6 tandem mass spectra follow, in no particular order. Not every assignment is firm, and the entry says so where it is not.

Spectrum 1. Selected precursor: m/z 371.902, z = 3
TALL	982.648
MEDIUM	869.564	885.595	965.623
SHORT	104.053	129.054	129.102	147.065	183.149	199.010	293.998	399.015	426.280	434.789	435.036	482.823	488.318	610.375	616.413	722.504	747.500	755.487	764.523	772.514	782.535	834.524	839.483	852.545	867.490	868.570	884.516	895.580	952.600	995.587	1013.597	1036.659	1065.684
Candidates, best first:
1. MPIRKIRSL (99%)
Modifications: none
Intensity explained: 59%
Source protein: DNA polymerase eta (POLH, Q9Y253)
Position in protein: 250-258
Residues the ladder does not order: I6-L9
Fragment ions: 982.648 y8 | 965.623 y8-NH3 | 885.595 y7 | 104.053 M immonium | 772.514 y6 | 755.487 y6-NH3 | 868.570 y7-NH3 | 616.413 y5 | 764.523 PIRKIR internal | 482.823 y8-H2O++ | 488.318 y4 | 434.789 y7-NH3++

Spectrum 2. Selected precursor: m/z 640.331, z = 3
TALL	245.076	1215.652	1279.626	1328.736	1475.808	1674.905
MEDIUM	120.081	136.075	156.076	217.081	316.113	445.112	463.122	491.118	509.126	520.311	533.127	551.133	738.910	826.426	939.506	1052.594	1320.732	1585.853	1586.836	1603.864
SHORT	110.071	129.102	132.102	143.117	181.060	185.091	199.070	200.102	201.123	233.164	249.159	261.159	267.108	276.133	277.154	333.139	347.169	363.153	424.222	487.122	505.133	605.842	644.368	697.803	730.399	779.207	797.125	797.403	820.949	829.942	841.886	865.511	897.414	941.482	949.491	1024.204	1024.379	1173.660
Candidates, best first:
1. DEAQFIYILGNRSKQH (99%)
Modifications: none
Intensity explained: 62%
Source protein: Annexin A6 (ANXA6, P08133)
Position in protein: 195-210
Residues the ladder does not order: D1-E2, G10-Q15
Fragment ions: 1215.652 y10 | 1475.808 y12 | 1674.905 y14 | 1328.736 y11 | 245.076 b2 | 217.081 a2 | 1586.836 y13-NH3 | 939.506 y8 | 1052.594 y9 | 1603.864 y13 | 156.076 y1 | 136.075 Y immonium | 826.426 y7 | 1585.853 y13-H2O | 316.113 b3 | 120.081 F immonium | 249.159 IY-CO internal | 347.169 AQF internal | 200.102 AQ internal | 277.154 IY internal | 110.071 H immonium | 267.108 y2-NH3 | 261.159 FI internal | 233.164 FI-CO internal | 424.222 FIY internal | 276.133 QF internal

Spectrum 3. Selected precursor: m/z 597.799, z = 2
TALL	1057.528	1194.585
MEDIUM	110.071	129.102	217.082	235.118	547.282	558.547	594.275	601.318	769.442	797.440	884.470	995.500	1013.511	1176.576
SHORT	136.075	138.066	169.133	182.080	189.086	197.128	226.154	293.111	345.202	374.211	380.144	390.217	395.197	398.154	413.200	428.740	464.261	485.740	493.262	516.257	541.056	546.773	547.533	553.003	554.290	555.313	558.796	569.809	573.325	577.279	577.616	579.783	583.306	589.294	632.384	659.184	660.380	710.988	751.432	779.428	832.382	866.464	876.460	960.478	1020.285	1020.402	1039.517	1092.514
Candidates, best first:
1. HPKTHPVSEY (99%)
Modifications: none
Intensity explained: 71%
Source protein: [F-actin]-monooxygenase MICAL3 (MICAL3, Q7RTP6)
Position in protein: 205-214
Residues the ladder does not order: P6-V7
Fragment ions: 1194.585 parent | 1057.528 y9 | 797.440 b7 | 110.071 H immonium | 1013.511 b9 | 769.442 a7 | 594.275 y5 | 995.500 b9-H2O | 601.318 b5 | 884.470 b8 | 235.118 b2 | 217.082 SE internal | 464.261 b4 | 660.380 PKTHPV internal | 182.080 y1 | 960.478 y8 | 413.200 PVSE internal | 583.306 b5-H2O | 866.464 b8-H2O | 832.382 y7 | 226.154 PK internal | 390.217 b7-H2O++ | 293.111 y2-H2O | 573.325 a5 | 1039.517 y9-H2O | 398.154 y3 | 779.428 b7-H2O | 169.133 PV-CO internal | 345.202 b3-H2O | 136.075 Y immonium | 197.128 PV internal | 380.144 y3-H2O | 189.086 SE-CO internal

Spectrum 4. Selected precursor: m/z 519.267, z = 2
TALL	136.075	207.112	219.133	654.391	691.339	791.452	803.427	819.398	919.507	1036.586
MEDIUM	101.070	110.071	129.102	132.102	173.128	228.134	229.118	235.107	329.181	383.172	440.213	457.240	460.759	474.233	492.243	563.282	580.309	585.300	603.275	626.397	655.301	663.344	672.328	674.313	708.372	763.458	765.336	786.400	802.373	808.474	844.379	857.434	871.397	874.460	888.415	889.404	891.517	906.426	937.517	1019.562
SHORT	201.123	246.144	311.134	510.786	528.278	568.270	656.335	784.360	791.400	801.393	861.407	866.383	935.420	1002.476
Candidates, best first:
1. YAKEAQQSL (99%)
Modifications: none
Intensity explained: 51%
Source protein: Threonine--tRNA ligase, mitochondrial (TARS2, Q9BW92)
Position in protein: 628-636
Residues the ladder does not order: K3-E4
Fragment ions: 691.339 b6 | 136.075 Y immonium | 219.133 y2 | 819.398 b7 | 803.427 y7 | 207.112 a2 | 132.102 y1 | 802.373 b7-NH3 | 874.460 y8 | 906.426 b8 | 888.415 b8-H2O | 235.107 b2 | 563.282 b5 | 329.181 y3-H2O | 492.243 b4 | 674.313 b6-NH3 | 786.400 y7-NH3 | 101.070 Q immonium | 457.240 y4-H2O | 889.404 b8-NH3 | 857.434 y8-NH3 | 474.233 b4-H2O | 663.344 a6 | 201.123 y2-H2O | 528.278 y5-H2O | 801.393 b7-H2O | 791.400 a7

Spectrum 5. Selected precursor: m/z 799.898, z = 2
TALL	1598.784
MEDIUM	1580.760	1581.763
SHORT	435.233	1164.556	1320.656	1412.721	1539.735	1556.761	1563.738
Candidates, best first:
1. GEHRQERRDRPY (60%)
2. GEHRQDRRERPY (30%)
More than one sequence is compatible with the scan.
Fragment ions (best match): 1598.784 parent | 1412.721 y10 | 1164.556 b9 | 435.233 y3 | 1320.656 b10

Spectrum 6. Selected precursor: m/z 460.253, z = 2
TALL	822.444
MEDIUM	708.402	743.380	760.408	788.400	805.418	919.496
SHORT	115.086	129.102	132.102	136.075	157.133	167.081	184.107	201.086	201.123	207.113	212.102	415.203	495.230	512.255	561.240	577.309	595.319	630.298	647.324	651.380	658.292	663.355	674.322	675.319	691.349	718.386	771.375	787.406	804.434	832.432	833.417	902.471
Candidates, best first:
1. PNGSRYLL (99%)
Modifications: none
Intensity explained: 80%
Source protein: DNA damage-binding protein 1 (DDB1, Q16531)
Position in protein: 266-273
Residues the ladder does not order: S4-R5
Fragment ions: 822.444 y7 | 708.402 y6 | 805.418 y7-NH3 | 919.496 parent | 760.408 a7 | 788.400 b7 | 658.292 b6-NH3 | 771.375 b7-NH3 | 212.102 b2 | 675.319 b6 | 136.075 Y immonium | 647.324 a6 | 132.102 y1 | 651.380 y5 | 184.107 a2 | 495.230 b5-NH3 | 415.203 NGSR internal | 512.255 b5 | 804.434 y7-H2O

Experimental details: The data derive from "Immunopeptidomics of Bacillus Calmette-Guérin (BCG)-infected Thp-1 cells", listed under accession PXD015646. There was no protease digestion in this experiment. Spectra from Orbitrap Fusion Lumos.